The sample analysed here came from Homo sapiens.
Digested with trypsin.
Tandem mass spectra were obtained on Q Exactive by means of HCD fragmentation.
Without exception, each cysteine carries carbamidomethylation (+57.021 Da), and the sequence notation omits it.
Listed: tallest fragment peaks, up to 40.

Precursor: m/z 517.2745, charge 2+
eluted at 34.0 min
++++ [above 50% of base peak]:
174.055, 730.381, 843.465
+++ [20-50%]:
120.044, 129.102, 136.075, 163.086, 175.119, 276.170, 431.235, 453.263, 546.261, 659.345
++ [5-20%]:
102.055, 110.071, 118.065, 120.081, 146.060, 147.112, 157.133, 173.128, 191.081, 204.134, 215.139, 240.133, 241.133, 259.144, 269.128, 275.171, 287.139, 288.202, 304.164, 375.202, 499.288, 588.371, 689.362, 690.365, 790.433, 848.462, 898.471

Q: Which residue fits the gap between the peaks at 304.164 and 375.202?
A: Taking the difference yields 71.038, in agreement with alanine (A), residue mass 71.037.

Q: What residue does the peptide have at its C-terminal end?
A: The residue is arginine (R).

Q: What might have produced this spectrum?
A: W(kyn)LAIDANAR - 90%

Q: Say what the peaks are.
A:
y1	175.119
y4	431.235
y5	546.261
y6	659.345
y7	730.381
y8	843.465
b2	304.164
b3	375.202
a1	163.086
a2	276.170